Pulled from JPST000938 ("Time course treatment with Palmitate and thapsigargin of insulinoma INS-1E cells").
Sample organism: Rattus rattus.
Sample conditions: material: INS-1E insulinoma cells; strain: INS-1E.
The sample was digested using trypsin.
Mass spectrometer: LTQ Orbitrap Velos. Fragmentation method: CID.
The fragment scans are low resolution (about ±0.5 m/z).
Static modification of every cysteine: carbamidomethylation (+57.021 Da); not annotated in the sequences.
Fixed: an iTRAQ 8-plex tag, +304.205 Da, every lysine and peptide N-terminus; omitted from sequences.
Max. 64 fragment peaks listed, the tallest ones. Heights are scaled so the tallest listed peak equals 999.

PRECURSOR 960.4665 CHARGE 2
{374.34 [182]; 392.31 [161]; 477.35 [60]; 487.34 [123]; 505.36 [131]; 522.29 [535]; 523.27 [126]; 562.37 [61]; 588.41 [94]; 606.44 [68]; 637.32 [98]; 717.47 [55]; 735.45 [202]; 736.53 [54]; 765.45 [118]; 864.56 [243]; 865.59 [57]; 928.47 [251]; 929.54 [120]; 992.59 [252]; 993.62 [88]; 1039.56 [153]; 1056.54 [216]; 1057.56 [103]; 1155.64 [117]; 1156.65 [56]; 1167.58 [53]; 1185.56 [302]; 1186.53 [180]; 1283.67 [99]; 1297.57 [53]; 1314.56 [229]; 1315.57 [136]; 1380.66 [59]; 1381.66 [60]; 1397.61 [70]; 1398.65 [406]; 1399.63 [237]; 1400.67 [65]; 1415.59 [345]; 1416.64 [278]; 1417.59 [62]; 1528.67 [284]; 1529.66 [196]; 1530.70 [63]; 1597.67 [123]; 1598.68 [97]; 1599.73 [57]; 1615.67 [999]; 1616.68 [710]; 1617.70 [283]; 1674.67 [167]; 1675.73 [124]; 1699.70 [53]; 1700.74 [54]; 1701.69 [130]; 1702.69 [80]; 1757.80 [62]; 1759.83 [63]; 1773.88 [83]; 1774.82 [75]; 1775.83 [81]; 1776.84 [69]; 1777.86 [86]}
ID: SLTEEQYQDFEAR
Estimated probability: 99%
Modifications: only the fixed ones
Precursor neutral mass: 1918.918 Da
Residues the ladder does not order: F10-E11, A12-R13
Labelled peaks:
374.34	y6-H2O^2
392.31	b1
477.35	a2
487.34	b2-H2O
505.36	b2
522.29	y4
523.27	y4+i
588.41	b3-H2O
606.44	b3
637.32	y5
717.47	b4-H2O
735.45	b4
736.53	b4+i
765.45	y6
864.56	b5
865.59	b5+i
928.47	y7
929.54	y7+i
992.59	b6
993.62	b6+i
1039.56	y8-NH3
1056.54	y8
1057.56	y8+i
1155.64	b7
1156.65	b7+i
1167.58	y9-H2O
1185.56	y9
1186.53	y9+i
1283.67	b8
1297.57	y10-NH3
1314.56	y10
1315.57	y10+i
1380.66	b9-H2O
1381.66	b9-NH3
1397.61	y11-H2O
1398.65	b9
1399.63	b9+i
1415.59	y11
1416.64	y11+i
1528.67	y12
1529.66	y12+i
1674.67	b11
1675.73	b11+i